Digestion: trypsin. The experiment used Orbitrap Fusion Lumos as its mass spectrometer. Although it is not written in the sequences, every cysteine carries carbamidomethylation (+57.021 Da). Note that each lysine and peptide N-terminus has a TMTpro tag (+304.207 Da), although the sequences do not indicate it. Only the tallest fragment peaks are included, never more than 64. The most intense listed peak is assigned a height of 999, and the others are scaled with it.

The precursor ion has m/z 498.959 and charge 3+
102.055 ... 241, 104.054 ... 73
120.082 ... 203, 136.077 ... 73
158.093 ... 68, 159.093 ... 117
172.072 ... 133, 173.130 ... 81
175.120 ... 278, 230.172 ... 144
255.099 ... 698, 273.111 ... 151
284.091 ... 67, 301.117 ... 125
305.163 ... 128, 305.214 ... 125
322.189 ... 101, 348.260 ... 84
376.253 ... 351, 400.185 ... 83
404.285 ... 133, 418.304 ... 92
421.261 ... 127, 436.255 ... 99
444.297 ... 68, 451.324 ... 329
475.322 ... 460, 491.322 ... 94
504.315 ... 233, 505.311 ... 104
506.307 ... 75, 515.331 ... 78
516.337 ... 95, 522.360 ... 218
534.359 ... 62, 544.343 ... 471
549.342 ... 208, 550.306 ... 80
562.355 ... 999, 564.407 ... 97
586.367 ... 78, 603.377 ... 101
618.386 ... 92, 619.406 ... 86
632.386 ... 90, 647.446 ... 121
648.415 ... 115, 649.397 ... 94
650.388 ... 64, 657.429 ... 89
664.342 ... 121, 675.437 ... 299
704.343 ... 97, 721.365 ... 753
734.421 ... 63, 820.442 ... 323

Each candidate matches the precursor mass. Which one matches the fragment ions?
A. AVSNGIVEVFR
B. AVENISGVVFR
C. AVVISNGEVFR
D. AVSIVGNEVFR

It is D, AVSIVGNEVFR. Ion types: b and y; matched: 7 for A, 5 for B, 7 for C and 11 for D.

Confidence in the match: 0.99
Fragment ions: 175.120 y1 | 322.189 y2 | 421.261 y3 | 550.306 y4 | 664.342 y5 | 721.365 y6 | 820.442 y7 | 376.253 b1 | 475.322 b2 | 562.355 b3 | 675.437 b4 | 158.093 y1-NH3 | 305.163 y2-NH3 | 704.343 y6-NH3 | 544.343 b3-H2O | 657.429 b4-H2O | 348.260 a1 | 534.359 a3 | 647.446 a4 | 172.072 int. GN | 301.117 int. GNE | 400.185 int. VGNE | 102.055 E immonium | 120.082 F immonium | 305.214 cleaved tag